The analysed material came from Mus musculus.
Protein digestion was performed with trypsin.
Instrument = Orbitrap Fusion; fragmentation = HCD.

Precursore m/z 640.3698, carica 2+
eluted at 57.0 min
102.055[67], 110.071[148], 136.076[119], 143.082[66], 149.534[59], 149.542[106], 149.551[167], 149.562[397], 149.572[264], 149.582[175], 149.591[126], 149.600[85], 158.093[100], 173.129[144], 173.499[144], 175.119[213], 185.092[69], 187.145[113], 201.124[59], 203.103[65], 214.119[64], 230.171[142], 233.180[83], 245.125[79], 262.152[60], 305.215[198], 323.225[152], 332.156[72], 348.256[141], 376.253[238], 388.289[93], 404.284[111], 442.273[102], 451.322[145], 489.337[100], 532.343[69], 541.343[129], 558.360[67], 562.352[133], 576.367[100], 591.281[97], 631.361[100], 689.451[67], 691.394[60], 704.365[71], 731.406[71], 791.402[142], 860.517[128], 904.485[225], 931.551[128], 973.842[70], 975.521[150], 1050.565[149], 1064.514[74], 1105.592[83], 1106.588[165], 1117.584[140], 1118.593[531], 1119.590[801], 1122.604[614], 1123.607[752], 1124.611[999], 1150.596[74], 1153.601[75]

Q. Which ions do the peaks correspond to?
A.
| m/z | ion |
|---|---|
| 175.119 | y_1 +R |
| 262.152 | y_2 +S |
| 591.281 | y_7 |
| 704.365 | y_8 +L |
| 791.402 | y_9 +S |
| 904.485 | y_10 +I |
| 376.253 | b_1 +(tmtpro)-A |
| 489.337 | b_2 +I |
| 576.367 | b_3 +S |
| 689.451 | b_4 +L |
| 860.517 | b_7 +GGG |
| 931.551 | b_8 +A |
| 158.093 | y_1-NH3 |
| 245.125 | y_2-NH3 |
| 332.156 | y_3-NH3 |
| 558.360 | b_3-H2O |
| 348.256 | a_1 |
| 631.361 | p-H2O++ |
| 305.215 | intact tag |

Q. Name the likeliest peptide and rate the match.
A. {"(tmtpro)-AISLGGGASSR": 0.99}

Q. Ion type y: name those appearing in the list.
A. y1, y2, y7, y8, y9 and y10.

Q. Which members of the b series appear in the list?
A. b1, b2, b3, b4, b7 and b8.